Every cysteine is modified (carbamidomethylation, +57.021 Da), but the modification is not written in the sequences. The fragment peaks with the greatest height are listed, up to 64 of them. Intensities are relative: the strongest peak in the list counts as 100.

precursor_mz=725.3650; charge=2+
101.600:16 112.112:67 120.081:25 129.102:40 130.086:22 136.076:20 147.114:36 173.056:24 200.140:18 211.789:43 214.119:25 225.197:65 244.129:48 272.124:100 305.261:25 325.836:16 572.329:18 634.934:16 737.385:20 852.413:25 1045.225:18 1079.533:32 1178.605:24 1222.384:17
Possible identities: {"DGVVNLDSDQFIK": "99%"}
Elemental formula: C63H100N16O23
Species: Cupriavidus necator
Neutral mass: 1448.715 Da
Annotated peaks: 120.08 immonium F, 129.10 y1-H2O, 130.09 y1-NH3, 147.11 y1, 173.06 b2, 214.12 internal VN, 244.13 a3, 272.12 b3, 737.39 y6, 852.41 y7, 1079.53 y9, 1178.61 y10

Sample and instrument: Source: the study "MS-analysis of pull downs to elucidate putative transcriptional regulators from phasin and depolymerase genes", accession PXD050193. Species: Cupriavidus necator H16. Conditions of this sample: strain: Re2058/pCB113 (derived from H16); material: promoter pull-down eluate from crude protein extract; medium: mineral salts medium with canola oil and urea; treatment: promoter DNA pull-down. The protein sample was treated with trypsin for digestion. Tandem mass spectra were obtained on Q Exactive HF. The software merged each recognised isotope cluster into one peak at charge 1.